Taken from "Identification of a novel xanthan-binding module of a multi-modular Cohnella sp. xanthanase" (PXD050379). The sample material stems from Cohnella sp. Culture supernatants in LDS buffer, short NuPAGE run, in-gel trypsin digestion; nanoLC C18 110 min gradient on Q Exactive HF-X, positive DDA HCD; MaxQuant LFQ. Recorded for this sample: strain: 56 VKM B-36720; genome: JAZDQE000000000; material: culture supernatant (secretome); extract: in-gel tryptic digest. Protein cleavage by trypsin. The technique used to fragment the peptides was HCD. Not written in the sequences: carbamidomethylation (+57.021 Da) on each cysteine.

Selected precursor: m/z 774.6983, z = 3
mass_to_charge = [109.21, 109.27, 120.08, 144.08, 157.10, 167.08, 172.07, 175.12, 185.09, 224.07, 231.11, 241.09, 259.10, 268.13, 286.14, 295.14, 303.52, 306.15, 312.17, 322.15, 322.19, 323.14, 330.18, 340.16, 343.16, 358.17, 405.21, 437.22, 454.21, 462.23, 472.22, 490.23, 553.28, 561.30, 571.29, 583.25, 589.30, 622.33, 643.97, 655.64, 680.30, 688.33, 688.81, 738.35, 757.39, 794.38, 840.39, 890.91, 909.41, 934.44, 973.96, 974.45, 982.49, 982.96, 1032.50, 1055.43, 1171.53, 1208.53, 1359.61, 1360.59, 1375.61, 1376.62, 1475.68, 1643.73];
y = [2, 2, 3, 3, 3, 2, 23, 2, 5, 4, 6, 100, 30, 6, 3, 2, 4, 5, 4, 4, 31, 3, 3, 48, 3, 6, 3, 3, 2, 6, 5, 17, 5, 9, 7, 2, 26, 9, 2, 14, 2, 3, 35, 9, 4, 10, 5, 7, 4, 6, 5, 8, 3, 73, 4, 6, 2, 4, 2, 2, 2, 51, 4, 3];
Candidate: NGSVPSTGFVPAGNQDGN[Deamidated]GKDFR
ID confidence: 98%
Could also be: none found
Formula: C98H148N30O36
Error: +2.5 ppm
Explained intensity: 84%
Protein: Peptide ABC transporter substrate-binding protein (KB449_21935, A0ABT6TL90)
Protein positions: 355-377
Order not fixed by the main ion series: N1-G2, G8-F9, P11-A12, G13-Q15, G17-N18, G19-K20
Peak assignments: 175.12 [y1], 322.19 [y2], 437.22 [y3], 622.33 [y5], 794.38 [y7], 909.41 [y8], 1208.53 [y11], 1376.62 [y13], 688.81 [y13(2+)], 1475.68 [y14], 738.35 [y14(2+)], 840.39 [y16(2+)], 890.91 [y17(2+)], 934.44 [y18(2+)], 982.96 [y19(2+)], 1032.50 [y20(2+)], 172.07 [b2], 259.10 [b3], 358.17 [b4], 680.30 [y13-17(2+)], 973.96 [y19-18(2+)], 974.45 [y19-17(2+)], 241.09 [b3-18], 340.16 [b4-18], 144.08 [a2], 231.11 [a3], 330.18 [a4], 157.10 [internal PS-28], 167.08 [internal PS-18], 185.09 [internal PS], 268.13 [internal PST-18], 286.14 [internal PST], 306.15 [internal TGF], 343.16 [internal PSTG], 405.21 [internal TGFV], 490.23 [internal PSTGF], 583.25 [internal PAGNQD], 589.30 [internal PSTGFV], 120.08 [Imm-F]